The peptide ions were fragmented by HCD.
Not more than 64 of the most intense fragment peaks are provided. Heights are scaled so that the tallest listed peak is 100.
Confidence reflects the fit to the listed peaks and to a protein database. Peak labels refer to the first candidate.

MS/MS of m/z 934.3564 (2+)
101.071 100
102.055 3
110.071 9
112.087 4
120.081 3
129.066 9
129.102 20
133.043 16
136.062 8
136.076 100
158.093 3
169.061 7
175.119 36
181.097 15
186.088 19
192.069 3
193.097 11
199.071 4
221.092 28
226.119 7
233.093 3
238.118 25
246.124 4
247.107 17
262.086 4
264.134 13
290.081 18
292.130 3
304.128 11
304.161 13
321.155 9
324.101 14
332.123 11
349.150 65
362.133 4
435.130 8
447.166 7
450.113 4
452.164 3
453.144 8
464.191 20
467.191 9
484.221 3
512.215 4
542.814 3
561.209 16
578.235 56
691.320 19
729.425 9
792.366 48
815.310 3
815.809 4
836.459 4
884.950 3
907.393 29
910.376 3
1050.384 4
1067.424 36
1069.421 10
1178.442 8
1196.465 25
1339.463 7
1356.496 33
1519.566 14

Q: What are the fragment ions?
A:
175.119  y1
304.161  y2
464.191  y3
578.235  y4
691.320  y5
792.366  y6
907.393  y7
1067.424  y8
1196.465  y9
1356.496  y10
1519.566  y11
221.092  b2
349.150  b3
512.215  b4
158.093  y1-NH3
447.166  y3-NH3
561.209  y4-NH3
1339.463  y10-NH3
815.310  y12-H2O++
332.123  b3-NH3
193.097  a2
321.155  a3
484.221  a4
186.088  internal GQ
262.086  internal C[Carbamidomethyl]E-CO
264.134  internal QY-CO
290.081  internal C[Carbamidomethyl]E
292.130  internal QY
324.101  internal YC[Carbamidomethyl]
435.130  internal YC[Carbamidomethyl]E-H2O
450.113  internal C[Carbamidomethyl]EC[Carbamidomethyl]
453.144  internal YC[Carbamidomethyl]E
101.071  imm(Q)
102.055  imm(E)
112.087  imm(R-NH3)
133.043  imm(C(cam))
136.076  imm(Y)
815.809  y12-H2O++ isotope

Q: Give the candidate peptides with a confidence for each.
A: YGQYC[Carbamidomethyl]EC[Carbamidomethyl]DTINC[Carbamidomethyl]ER (99%)

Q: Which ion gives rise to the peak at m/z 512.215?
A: m/z 512.215, ion b4, the first 4 residues (YGQY), charge 1+.

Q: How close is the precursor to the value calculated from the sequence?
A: The theoretical m/z is 934.3558, which gives an error of +0.6 ppm.

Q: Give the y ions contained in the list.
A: y1, y2, y3, y4, y5, y6, y7, y8, y9, y10 and y11.